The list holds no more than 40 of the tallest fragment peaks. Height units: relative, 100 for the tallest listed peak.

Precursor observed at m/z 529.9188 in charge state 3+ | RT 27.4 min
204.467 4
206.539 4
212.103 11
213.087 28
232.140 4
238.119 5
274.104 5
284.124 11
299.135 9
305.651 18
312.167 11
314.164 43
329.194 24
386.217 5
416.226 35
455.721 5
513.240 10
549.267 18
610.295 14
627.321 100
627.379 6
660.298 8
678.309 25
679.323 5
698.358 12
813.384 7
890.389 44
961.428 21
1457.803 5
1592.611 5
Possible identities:
  KFSADEPDAPNSPGR: 99%
Theoretical neutral mass: 1586.7325 Da
Source protein: Uncharacterized protein (CT1413, Q8KCK2)
Position in protein: 17-31
Species: Chlorobaculum tepidum
Order not shown by the fragments: K1-D5, P10-N11, G14-R15
Marked peaks: y6 627.321 | b8 890.389 | y6++ 314.164 | y4 416.226 | int(PD) 213.087 | b6 678.309 | y3 329.194 | b9 961.428 | y6-NH3++ 305.651 | b5 549.267 | y6-NH3 610.295 | y7 698.358 | int(PDA) 284.124 | int(PN) 212.103 | y3-NH3 312.167 | y5-NH3 513.240 | int(PNS) 299.135 | b6-H2O 660.298 | y8 813.384 | y9++ 455.721 | int(SAD) 274.104 | y2 232.140

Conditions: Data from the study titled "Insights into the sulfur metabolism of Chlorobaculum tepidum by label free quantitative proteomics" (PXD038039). The sample is from Chlorobaculum tepidum TLS. Conditions of this sample: material: extracellular sulfur globules; time: 20 hours post incubation. The protein sample was treated with trypsin for digestion. Precursor fragmentation: HCD.